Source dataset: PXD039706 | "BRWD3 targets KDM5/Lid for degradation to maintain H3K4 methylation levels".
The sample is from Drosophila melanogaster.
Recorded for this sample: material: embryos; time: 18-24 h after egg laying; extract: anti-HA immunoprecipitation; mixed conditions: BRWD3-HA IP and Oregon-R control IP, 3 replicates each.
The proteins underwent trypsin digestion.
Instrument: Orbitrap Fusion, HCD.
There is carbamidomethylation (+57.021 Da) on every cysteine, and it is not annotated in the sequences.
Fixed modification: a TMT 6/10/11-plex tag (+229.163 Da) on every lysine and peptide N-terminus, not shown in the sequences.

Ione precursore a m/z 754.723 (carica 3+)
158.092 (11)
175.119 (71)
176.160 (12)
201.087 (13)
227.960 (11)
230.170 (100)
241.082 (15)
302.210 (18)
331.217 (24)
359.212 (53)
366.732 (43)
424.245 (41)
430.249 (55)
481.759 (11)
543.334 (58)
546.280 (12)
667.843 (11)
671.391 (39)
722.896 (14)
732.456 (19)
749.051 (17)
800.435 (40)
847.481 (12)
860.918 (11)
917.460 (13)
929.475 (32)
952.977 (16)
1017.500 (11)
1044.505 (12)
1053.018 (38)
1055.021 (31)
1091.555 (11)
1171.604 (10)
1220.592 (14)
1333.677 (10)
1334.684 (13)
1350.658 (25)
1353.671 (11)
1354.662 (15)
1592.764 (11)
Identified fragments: y1 (175.12), y3^2 (302.21), y4 (732.46), y4^2 (366.73), y5 (847.48), y5^2 (424.25), y6^2 (481.76), y7 (1091.56), y7^2 (546.28), y8 (1220.59), y9 (1333.68), b1 (359.21), b2 (430.25), b3 (543.33), b4 (671.39), b5 (800.44), b6 (929.48), b8 (1171.60), y1-NH3 (158.09), a1 (331.22), prec-NH3^3 (749.05), int EA (201.09), tag ion (230.17), y9 isotope (1334.68)
Proposed peptides: {"EALQEQ[Deamidated]LEEDDEAKR": "high"}
Modified residues: deamidation on Q6; Chemical formula: C89[13C]8H158N22[15N]2O37; Explained intensity: 74%; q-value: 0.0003; Measured neutral mass: 2261.147 Da